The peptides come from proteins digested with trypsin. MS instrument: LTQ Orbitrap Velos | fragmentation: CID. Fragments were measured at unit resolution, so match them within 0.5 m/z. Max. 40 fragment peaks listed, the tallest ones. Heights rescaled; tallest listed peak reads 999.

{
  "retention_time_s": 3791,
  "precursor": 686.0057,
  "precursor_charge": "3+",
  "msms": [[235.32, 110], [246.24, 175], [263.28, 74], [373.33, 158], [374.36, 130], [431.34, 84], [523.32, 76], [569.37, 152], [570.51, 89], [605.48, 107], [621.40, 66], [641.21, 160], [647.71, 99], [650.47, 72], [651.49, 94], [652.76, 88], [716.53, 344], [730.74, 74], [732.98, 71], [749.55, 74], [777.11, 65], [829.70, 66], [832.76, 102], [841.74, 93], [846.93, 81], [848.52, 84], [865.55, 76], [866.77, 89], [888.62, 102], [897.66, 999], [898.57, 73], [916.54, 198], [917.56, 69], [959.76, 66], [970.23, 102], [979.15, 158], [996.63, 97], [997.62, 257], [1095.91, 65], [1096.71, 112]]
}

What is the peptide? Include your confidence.
VYTDLNRDYSLFSYATK
Chance of being right: 99%
Other candidates: none close

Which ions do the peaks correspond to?
897.66 -> y15(2+) | 716.53 -> y6 | 916.54 -> y8 | 979.15 -> y16(2+) | 569.37 -> y5 | 235.32 -> a2 | 605.48 -> b10-H2O(2+) | 888.62 -> y15-H2O(2+) | 970.23 -> y16-H2O(2+) | 846.93 -> y14(2+) | 263.28 -> b2 | 732.98 -> y12(2+) | 917.56 -> y8 13C | 829.70 -> y7

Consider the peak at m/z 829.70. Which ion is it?
m/z 829.70 is due to y7, that is, the last 7 residues (LFSYATK), charge 1+.

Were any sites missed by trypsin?
1, after R7.

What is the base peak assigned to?
Ion: y15(2+). m/z: 897.66. Corresponds to the last 15 residues (TDLNRDYSLFSYATK), charge 2+.

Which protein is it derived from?
C-reactive protein (CRP, O19062), residues 58 to 74 (other genes whose proteins hold it: 10).